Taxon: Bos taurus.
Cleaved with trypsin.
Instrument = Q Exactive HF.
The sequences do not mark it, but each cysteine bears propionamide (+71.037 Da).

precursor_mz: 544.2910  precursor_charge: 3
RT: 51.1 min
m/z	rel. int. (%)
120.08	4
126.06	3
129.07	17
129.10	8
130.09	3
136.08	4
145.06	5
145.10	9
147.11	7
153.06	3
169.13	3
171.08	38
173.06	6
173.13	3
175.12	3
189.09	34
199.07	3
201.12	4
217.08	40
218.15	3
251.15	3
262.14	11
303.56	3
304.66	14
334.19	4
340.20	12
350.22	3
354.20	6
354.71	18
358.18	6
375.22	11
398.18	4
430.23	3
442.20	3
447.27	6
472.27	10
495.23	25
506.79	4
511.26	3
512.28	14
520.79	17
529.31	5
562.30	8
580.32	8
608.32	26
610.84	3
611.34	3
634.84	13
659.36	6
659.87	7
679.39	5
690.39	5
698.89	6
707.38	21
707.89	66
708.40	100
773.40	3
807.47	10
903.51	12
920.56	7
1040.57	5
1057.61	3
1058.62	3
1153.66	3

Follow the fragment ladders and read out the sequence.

Converting the precursor at m/z 544.2910 (3+) to neutral mass gives 1629.851 Da.

Here is the y series, read from the C-terminus and starting from water plus a proton (19.018):
y1 147.11: +128.09 = K
y2 262.14: +115.03 = D
y3 375.22: +113.08 = L/I
y4 512.28: +137.06 = H
y5 611.34: +99.06 = V
y6 708.40: +97.06 = P
y7 807.47: +99.07 = V
y8 920.56: +113.09 = L/I
y9 1057.61: +137.05 = H
MH+ minus the last y ion: 573.25 = a stretch that the mass alone does not identify

Combined: <gap 573.25>HLVPVHLDK. These steps give only the mass of each gap. Read L as L or I.

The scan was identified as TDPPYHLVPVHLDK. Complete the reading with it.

Gap 573.25 -> TDPPY (573.243)
Its calculated mass is 1629.851 Da, and the precursor gives 1629.851.

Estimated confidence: near certain
Assignments: y1 = 147.11 | y2 = 262.14 | y3 = 375.22 | y4 = 512.28 | y5 = 611.34 | y6 = 708.40 | y6(2+) = 354.71 | y7 = 807.47 | y8 = 920.56 | y9 = 1057.61 | y9(2+) = 529.31 | y10(2+) = 610.84 | y11(2+) = 659.36 | y12(2+) = 707.89 | y12(3+) = 472.27 | b2 = 217.08 | y1-H2O = 129.10 | y1-NH3 = 130.09 | y6-H2O = 690.39 | y12-H2O(2+) = 698.89 | b2-H2O = 199.07 | a2 = 189.09 | int(HL) = 251.15 | int(PVH) = 334.19 | int(HLV) = 350.22 | int(PPY) = 358.18 | int(PYH) = 398.18 | int(PPYH) = 495.23 | int(PVHLD) = 562.30 | int(PPYHL) = 608.32 | int(PPYHLV) = 707.38 | Y immonium = 136.08 | y11(2+)+i = 659.87 | y9+i = 1058.62